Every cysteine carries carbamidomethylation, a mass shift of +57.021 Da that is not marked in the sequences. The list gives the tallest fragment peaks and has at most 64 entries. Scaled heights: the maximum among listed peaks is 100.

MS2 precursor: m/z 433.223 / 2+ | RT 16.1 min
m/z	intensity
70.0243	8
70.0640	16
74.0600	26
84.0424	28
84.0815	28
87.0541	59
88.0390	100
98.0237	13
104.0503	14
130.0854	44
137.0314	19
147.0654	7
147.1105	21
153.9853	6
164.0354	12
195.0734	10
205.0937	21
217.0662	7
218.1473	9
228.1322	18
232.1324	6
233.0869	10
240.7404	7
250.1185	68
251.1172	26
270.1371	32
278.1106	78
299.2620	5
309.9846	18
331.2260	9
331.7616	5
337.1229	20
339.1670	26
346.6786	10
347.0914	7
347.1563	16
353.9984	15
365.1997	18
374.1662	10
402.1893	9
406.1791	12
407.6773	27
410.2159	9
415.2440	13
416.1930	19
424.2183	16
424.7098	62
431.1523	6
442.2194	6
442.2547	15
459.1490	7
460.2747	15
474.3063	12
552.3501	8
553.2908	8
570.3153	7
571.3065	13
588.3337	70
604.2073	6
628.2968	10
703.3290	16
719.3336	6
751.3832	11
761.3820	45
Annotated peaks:
K-NH3 immonium	84.0815
a1	87.0541
y1-NH3	130.0854
y1	147.1105
y2	218.1473
a2	250.1185
b2	278.1106
b3	406.1791
precursor-H2O++	424.2183
precursor-NH3++	424.7098
y4	460.2747
y5-H2O	570.3153
y5-NH3	571.3065
y5	588.3337
b6	719.3336
ID: NYQELAK
Assignment confidence: 90%
Modified residues: none
Calculated mass: 864.4341 Da
Share of listed intensity explained: 40%
Bond coverage: 4 of 6
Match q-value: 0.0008
Protein: 5-formyltetrahydrofolate cyclo-ligase (L484_008940, W9QDX8)
Precursor neutral mass: 864.431 Da
Order taken from the database: N1-Y2, E4-L5

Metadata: Sample organism: Morus alba. Conditions of this sample: material: suspension culture cells; extract: total protein, phenol extraction, tryptic digest. Digestion of the proteins employed trypsin. Instrument: 6550 iFunnel Q-TOF LC/MS (fragmentation by CID).